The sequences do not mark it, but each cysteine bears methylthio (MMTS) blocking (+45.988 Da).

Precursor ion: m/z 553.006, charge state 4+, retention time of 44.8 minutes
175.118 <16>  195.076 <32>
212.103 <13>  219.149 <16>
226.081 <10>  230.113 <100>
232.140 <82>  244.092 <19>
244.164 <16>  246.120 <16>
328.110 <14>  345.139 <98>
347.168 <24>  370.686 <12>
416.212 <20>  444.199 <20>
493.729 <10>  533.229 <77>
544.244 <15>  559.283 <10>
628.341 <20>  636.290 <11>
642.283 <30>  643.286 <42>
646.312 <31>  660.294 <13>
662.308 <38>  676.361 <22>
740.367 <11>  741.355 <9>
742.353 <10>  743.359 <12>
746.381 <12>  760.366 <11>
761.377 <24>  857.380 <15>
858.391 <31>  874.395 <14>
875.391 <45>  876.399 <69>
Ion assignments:
y2+ +PK: 244.16
y6+: 746.38
y7-NH3+: 858.39
y8-NH3++: 493.73
b4-NH3++: 230.11
b5-H2O+: 559.28
Match: KFEATQEENEQEMEKNPK, 60%
Measured neutral mass: 2207.995 Da

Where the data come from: Material from Saccharomyces cerevisiae was analysed. Sample conditions: material: whole cell lysate, affinity pulldown eluate; medium: YPD; time: mid-exponential phase. The digesting enzyme was trypsin. Mass spectrometer used: Q Exactive.